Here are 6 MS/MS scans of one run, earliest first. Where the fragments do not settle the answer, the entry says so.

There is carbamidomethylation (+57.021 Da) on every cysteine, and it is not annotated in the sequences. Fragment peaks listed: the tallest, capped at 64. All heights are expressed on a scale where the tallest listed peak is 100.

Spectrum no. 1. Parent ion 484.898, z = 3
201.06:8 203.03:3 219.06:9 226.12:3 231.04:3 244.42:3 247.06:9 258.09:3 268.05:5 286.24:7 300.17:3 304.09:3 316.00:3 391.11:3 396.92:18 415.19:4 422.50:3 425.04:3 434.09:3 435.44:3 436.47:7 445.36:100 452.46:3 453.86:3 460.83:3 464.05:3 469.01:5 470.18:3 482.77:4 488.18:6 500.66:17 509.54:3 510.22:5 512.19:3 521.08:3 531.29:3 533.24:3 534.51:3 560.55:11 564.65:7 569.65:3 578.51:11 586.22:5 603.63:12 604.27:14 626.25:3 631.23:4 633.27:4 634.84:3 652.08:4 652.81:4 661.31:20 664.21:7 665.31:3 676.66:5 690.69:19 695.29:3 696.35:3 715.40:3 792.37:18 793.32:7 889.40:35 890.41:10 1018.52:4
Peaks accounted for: y3+ 445.36 | y5+ 695.29 | y6+ 792.37 | y6++ 396.92 | y7+ 889.40 | y8+ 1018.52 | y9++ 560.55 | y10++ 604.27 | b2+ 247.06 | a2+ 219.06 | b6+ or y11++ 661.31 | y6+ iso1 793.32 | y7+ iso1 890.41
Top hit: MDSTEPPYSQK(me)R [medium, 80%]; another sequence or form [very low, 20%]

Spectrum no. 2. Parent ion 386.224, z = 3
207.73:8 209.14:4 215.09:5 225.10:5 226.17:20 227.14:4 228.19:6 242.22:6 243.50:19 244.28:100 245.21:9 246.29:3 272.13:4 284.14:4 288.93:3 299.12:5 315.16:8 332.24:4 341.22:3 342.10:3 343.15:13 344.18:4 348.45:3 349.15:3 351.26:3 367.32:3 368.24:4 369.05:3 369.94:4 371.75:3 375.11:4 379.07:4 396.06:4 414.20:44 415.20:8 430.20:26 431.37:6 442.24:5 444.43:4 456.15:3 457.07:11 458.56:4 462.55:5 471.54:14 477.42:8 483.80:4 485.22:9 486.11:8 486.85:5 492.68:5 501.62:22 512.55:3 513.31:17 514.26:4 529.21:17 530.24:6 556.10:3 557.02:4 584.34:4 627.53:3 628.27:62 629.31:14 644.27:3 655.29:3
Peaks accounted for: y2+ 244.28 | y3+ 343.15 | y4+ 430.20 | y6+ 644.27 | b2+ 242.22 | b3+ 299.12 | b4+ 414.20 | b4++ 207.73 | b5+ 513.31 | b6+ 628.27 | b9++ 457.07 | y2-H2O+ 226.17 | y5+ or y10++ 529.21 | b4+ iso1 415.20 | y4+ iso1 431.37 | b5+ iso1 514.26 | b6+ iso1 629.31
Top hit: VK(me)GDVDVSVPK [fairly high, 85%]; another sequence or form [very low, 15%]
Monoisotopic mass: 1155.6499 Da
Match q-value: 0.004
Protein: Neuroblast differentiation-associated protein AHNAK (AHNAK, Q09666)
Organism: Homo sapiens
Order not shown by the fragments: V1-K2, P10-K11

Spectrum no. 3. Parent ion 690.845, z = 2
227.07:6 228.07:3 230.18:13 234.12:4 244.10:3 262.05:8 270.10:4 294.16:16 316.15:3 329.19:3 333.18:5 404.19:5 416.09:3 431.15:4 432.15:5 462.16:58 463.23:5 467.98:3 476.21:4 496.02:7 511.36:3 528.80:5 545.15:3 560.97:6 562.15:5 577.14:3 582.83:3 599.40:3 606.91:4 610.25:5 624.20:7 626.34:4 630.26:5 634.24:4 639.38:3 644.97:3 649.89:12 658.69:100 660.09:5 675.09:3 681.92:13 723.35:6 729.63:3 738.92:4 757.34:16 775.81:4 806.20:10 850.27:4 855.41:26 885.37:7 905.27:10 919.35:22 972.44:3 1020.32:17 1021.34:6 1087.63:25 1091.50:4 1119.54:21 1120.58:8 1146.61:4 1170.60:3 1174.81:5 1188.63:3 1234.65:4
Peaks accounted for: y2+ 294.16 | y4+ 496.02 | y5+ 624.20 | y6+ 723.35 | y8+ 919.35 | y10+ 1091.50 | b4+ 462.16 | b6+ 658.69 | b7+ 757.34 | b8+ 885.37 | b9+ 972.44 | b10+ 1087.63 | b11+ 1234.65 | b3-H2O+ 329.19 | a2+ 262.05 | a6+ 630.26 | prec-H2O++ 681.92 | b4+ iso1 463.23
Top hit: K(me)FGDPVVQSDM(ox)K [low, 55%]; KFGD(me)PVVQSDM(ox)K [very low, 30%]; another sequence or form [very low, 15%]
The peaks do not settle the modification site.
Protein: Heat shock 70 kDa protein 1A (HSPA1A, P0DMV8)
Organism: Homo sapiens

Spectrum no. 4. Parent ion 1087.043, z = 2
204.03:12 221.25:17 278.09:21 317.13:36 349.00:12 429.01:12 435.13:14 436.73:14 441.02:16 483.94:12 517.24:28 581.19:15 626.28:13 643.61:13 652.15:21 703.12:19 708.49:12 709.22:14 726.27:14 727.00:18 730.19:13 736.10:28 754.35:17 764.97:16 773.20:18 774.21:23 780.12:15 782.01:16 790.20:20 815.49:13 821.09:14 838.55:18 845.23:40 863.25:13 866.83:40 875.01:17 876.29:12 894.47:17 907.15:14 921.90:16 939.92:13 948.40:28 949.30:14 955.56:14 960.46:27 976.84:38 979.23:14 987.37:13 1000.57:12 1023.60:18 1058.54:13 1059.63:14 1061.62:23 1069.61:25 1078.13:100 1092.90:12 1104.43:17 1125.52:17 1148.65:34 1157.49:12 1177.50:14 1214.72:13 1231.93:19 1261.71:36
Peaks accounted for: y3+ 317.13 | y5+ 517.24 | y7+ 703.12 | y8+ 845.23 | y9+ 960.46 | y10+ 1061.62 | y11+ 1148.65 | y12+ 1261.71 | y17++ 838.55 | y18++ 866.83 | y20++ 976.84 | y21++ 1058.54 | b3+ 278.09 | b4+ 441.02 | b6+ 626.28 | b8+ 754.35 | b10-H2O+ 894.47 | a8+ 726.27 | y19++ or b20-H2O++ 948.40 | prec-H2O++ 1078.13
Top hit: GYGYGQGAGTLSTDK(me)GESLGIK [medium, 75%]; GYGYGQGAGTLSTDKGE(me)SLGIK [very low, 10%]; another sequence or form [very low, 15%]
The peaks do not settle the modification site.
Protein: Cysteine and glycine-rich protein 1 (CSRP1, P21291)
Organism: Homo sapiens

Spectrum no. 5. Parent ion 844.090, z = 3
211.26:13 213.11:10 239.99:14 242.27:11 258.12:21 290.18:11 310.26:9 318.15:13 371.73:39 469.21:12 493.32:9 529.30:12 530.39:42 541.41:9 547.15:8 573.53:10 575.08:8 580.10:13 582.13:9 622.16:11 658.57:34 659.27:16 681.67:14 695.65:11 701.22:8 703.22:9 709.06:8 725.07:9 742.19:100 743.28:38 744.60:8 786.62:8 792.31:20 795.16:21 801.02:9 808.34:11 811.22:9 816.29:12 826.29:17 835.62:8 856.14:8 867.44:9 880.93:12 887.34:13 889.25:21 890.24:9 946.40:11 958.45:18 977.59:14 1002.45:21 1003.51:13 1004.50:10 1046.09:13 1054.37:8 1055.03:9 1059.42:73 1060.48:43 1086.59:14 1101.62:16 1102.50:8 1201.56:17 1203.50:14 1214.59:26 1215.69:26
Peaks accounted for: y2+ 290.18 | y7+ 742.19 | y7++ 371.73 | y8+ 889.25 | y9+ 946.40 | y10+ 1059.42 | y10++ 530.39 | y12+ 1203.50 | y13++ 658.57 | y16++ 808.34 | y20++ 977.59 | y22++ 1054.37 | b2+ 213.11 | b3+ 310.26 | b12+ 1101.62 | b13+ 1214.59 | y7+ iso1 743.28 | y8+ iso1 890.24 | y10+ iso1 1060.48 | b12+ iso1 1102.50
Top hit: IVPLPGPP(ox)GAEGLP(ox)GSP(ox)GFP(ox)GPQGDR [very low, 35%]; IVPLP(ox)GPPGAEGLP(ox)GSP(ox)GFP(ox)GPQGDR [very low, 30%]; another sequence or form [very low, 35%]
The peaks do not settle the modification site.

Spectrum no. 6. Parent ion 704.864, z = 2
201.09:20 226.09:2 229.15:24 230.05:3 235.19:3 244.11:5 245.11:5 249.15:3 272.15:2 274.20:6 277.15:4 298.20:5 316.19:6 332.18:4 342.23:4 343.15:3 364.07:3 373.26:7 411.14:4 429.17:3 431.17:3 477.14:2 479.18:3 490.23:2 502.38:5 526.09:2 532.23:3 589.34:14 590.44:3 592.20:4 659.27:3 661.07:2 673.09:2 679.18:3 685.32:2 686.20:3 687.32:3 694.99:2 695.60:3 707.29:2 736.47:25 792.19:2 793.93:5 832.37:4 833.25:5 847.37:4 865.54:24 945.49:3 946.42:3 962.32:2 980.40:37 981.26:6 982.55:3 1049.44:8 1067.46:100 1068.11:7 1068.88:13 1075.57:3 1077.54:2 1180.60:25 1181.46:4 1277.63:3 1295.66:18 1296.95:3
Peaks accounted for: -
Top hit: no peptide assigned

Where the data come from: The sample was prepared from Homo sapiens. Proteolytic enzyme: trypsin. The instrument was Orbitrap Fusion Lumos. Expect fragment mass errors of up to 0.5 m/z.